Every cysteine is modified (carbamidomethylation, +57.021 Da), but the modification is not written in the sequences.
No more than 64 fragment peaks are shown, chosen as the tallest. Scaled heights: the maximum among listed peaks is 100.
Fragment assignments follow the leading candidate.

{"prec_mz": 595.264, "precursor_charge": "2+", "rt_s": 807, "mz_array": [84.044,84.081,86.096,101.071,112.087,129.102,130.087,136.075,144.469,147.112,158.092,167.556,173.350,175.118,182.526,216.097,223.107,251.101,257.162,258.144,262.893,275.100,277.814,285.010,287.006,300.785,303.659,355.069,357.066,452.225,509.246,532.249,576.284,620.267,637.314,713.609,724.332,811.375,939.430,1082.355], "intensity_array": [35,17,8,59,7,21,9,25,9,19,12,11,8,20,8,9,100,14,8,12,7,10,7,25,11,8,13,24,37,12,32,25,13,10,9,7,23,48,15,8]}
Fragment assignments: 175.118 y1, 452.225 y4, 509.246 y5, 637.314 y6, 724.332 y7, 811.375 y8, 939.430 y9, 251.101 b2, 158.092 y1-NH3, 620.267 y6-NH3, 223.107 a2, 216.097 int(QS), 84.044 imm. Q-NH3, 101.071 imm. Q, 112.087 imm. R-NH3, 136.075 imm. Y
Best hit: SYQSSQGGYGR
How sure: 99%
Formula: C49H72N16O19 | Theoretical neutral mass: 1188.5160 Da | Explained intensity: 57% | Cleavages seen: 7 of 10 | Protein match: Interleukin enhancer-binding factor 3 (ILF3, Q12906) | Precursor neutral mass: 1188.513 Da | Order not shown by the fragments: S1-Y2, G8-G10

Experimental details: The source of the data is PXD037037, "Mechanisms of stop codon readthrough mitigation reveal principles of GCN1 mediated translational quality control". Species listed for the study: Caenorhabditis elegans and Homo sapiens. The sample was digested using trypsin. The instrument was Q Exactive HF, and the fragmentation method was HCD.